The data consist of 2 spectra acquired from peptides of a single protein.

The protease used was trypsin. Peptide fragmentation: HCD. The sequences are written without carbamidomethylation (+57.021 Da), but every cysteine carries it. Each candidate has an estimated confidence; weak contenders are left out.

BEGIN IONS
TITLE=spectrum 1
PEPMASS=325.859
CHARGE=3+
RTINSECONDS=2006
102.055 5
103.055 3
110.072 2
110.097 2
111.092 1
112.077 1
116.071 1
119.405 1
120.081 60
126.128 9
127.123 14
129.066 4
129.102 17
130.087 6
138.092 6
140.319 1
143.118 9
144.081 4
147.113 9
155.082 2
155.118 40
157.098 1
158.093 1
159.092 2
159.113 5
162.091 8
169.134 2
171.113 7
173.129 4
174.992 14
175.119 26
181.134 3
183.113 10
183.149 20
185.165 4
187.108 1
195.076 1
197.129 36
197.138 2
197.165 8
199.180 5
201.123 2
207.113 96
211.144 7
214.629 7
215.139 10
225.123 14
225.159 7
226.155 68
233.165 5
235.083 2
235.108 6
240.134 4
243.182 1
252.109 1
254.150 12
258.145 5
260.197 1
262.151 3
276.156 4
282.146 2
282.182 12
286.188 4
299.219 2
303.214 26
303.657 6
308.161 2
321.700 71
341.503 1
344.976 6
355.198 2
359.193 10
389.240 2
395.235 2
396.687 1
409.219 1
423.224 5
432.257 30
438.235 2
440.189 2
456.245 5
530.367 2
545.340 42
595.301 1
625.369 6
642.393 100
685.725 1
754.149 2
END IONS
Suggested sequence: VSFPLEKR
Conf.: secure
Fragment annotation: imm E at 102.055, imm F at 120.081, y1-NH3 at 158.093, a2 at 159.113, y1 at 175.119, b2 at 187.108, y2-NH3 at 286.188, y2 at 303.214, y5^2 at 321.700, y6^2 at 395.235, y3 at 432.257, y4 at 545.340, y5-NH3 at 625.369, y5 at 642.393

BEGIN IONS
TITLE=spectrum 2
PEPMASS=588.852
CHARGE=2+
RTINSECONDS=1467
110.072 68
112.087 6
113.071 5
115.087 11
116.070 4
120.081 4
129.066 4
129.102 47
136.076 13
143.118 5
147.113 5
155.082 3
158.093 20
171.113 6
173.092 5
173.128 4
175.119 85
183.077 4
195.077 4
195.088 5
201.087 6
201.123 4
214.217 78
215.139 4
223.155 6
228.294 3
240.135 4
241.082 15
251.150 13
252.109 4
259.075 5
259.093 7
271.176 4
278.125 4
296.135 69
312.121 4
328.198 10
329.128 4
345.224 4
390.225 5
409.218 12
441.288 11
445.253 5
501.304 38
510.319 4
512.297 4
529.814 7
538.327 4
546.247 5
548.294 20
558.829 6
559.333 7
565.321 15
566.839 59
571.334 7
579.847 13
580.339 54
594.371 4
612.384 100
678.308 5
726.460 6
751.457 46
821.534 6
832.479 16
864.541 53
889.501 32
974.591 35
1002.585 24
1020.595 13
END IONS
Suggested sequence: TGHIRPAVGLR
Conf.: secure
Fragment annotation: imm H at 110.072, imm R-NH3 at 112.087, internal AV-CO at 143.118, y1-NH3 at 158.093, internal AV at 171.113, y1 at 175.119, internal GH at 195.088, internal HI-CO at 223.155, internal HI at 251.150, y2-NH3 at 271.176, b3-H2O at 278.125, b3 at 296.135, y3-NH3 at 328.198, y3 at 345.224, b4 at 409.218, y8^2 at 441.288, b9^2 at 445.253, y9-NH3^2 at 501.304, y10-NH3^2 at 529.814, y10^2 at 538.327, b5-NH3 at 548.294, b5 at 565.321, p-H2O^2 at 579.847, p-NH3^2 at 580.339, y6 at 612.384, y7-NH3 at 751.457, b8 at 832.479, y8-NH3 at 864.541, b9 at 889.501, a10 at 974.591, b10 at 1002.585

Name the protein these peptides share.
Bridge-like lipid transfer protein family member 3A (BLTP3A, Q6BDS2, Homo sapiens).

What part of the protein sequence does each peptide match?
VSFPLEKR (590-597), TGHIRPAVGLR (1251-1261).

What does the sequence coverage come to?
19 of 1440 residues, which is 1%.